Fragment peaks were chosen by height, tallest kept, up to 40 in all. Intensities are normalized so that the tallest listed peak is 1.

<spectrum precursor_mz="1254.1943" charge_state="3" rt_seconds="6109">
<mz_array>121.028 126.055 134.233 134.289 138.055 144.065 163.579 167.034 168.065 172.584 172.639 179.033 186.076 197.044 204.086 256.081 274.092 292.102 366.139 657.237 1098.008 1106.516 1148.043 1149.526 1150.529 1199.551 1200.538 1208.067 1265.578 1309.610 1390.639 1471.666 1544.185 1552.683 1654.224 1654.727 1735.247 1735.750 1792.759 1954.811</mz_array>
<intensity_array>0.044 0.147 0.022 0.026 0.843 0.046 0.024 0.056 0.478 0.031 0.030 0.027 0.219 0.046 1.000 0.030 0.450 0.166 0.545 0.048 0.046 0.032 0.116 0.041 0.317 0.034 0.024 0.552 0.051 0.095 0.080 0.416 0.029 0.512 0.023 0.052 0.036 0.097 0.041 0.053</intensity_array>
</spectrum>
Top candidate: not identified

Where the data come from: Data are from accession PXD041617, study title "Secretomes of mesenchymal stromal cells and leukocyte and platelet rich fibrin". The sample under study is from Homo sapiens. The sample: material: L-PRF conditioned medium; extract: conditioned medium, 3 kDa ultrafiltration. Digestion of the proteins employed trypsin. Fragmentation was carried out by HCD, with LTQ Orbitrap Elite as the instrument.